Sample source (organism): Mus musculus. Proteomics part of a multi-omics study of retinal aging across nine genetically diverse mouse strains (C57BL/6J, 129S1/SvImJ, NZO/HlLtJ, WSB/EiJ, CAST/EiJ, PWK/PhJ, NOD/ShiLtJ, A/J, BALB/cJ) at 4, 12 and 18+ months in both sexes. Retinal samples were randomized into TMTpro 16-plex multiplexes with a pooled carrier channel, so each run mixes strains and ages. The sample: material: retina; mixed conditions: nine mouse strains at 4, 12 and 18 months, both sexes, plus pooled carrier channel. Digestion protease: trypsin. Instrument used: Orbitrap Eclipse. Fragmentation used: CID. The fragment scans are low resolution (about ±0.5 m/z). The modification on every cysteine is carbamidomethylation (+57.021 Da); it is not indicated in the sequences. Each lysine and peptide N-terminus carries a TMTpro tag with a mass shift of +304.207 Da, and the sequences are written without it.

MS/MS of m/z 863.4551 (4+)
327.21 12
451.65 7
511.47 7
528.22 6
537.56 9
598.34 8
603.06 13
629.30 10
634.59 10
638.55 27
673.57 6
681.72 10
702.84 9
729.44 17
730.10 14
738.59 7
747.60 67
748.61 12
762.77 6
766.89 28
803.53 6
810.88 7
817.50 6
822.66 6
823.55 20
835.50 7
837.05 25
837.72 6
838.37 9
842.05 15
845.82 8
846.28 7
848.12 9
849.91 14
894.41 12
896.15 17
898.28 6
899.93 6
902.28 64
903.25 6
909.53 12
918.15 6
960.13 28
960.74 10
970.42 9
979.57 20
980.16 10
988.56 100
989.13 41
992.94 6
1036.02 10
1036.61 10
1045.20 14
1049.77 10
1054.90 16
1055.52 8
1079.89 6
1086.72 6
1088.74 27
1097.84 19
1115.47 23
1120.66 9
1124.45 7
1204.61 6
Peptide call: SELLPNDMASLGTTALQFHPAGPLQTPSPR
ID confidence: 0.90
Next best: none
Mods: only the fixed ones; Error: -0.7 ppm; Share of listed intensity explained: 46%; Bond coverage: 9 of 29; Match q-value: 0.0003; Source protein: Isoform 2 of C-terminal-binding protein 2 (Ctbp2, P56546-2); Location: 370-399; Organism: Mus musculus; Precursor neutral mass: 3449.791 Da; Order taken from the database: S1-L4, P5-M8, A9-S10, G12-T13, T14-A15, L16-Q17, P20-R30
Peak assignments: 702.84 = y13++, 729.44 = b4-H2O+, 747.60 = b4+, 748.61 = b4+ isotope, 766.89 = y14++ or b12++, 823.55 = y15++, 902.28 = y26+++, 909.53 = y17++, 960.13 = y18++ or b16++, 988.56 = y19++, 1045.20 = y20++, 1055.52 = b7-H2O+, 1088.74 = y21++ or b18-H2O++, 1097.84 = b18++, 1120.66 = y11+, 1204.61 = b8+